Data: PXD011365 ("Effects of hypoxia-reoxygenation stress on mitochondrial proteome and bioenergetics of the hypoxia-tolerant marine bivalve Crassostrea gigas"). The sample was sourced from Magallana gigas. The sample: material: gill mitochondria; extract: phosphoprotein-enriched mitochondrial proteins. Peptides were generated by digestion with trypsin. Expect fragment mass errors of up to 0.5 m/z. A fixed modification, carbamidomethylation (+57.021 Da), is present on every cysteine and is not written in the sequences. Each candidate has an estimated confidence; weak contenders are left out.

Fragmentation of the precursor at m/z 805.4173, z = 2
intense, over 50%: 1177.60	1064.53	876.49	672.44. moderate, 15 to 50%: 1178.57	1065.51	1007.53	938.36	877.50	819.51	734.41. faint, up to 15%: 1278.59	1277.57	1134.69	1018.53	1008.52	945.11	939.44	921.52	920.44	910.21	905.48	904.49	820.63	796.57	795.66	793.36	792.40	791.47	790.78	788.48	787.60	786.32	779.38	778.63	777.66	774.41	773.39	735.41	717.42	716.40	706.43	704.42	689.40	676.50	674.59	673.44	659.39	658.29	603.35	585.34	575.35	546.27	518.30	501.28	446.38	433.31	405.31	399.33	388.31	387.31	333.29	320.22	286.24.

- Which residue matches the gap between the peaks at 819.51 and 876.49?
  Peak-to-peak difference 56.98; matches glycine (G), residue mass 57.02.

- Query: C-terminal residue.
  Lysine (K).

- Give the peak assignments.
  333.29 -> y3 +SVK | 446.38 -> y4 +I | 672.44 -> y6 +PE | 819.51 -> y7 +F | 876.49 -> y8 +G | 1007.53 -> y9 +M | 1064.53 -> y10 +G | 1177.60 -> y11 +L | 320.22 -> b3 +FDG | 433.31 -> b4 +I | 546.27 -> b5 +L | 603.35 -> b6 +G | 734.41 -> b7 +M | 791.47 -> b8 +G | 938.36 -> b9 +F | 1277.57 -> b12 +PEI | 585.34 -> b6-H2O | 716.40 -> b7-H2O | 773.39 -> b8-H2O | 920.44 -> b9-H2O | 1018.53 -> b10-NH3 | 405.31 -> a4 | 518.30 -> a5 | 706.43 -> a7 | 796.57 -> parent-H2O²⁺ | 673.44 -> y6 13C | 717.42 -> b7-H2O 13C | 735.41 -> b7 13C | 792.40 -> b8 13C | 820.63 -> y7 13C | 877.50 -> y8 13C | 921.52 -> b9-H2O 13C | 939.44 -> b9 13C | 1008.52 -> y9 13C | 1065.51 -> y10 13C | 1178.57 -> y11 13C | 1278.59 -> b12 13C

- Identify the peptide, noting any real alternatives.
  - FDGILGMGFPEISVK: firm

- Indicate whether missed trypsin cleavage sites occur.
  Missed cleavages: none.

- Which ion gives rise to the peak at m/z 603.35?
  The identity of the m/z 603.35 peak is b6: the first 6 residues (FDGILG), charge 1+.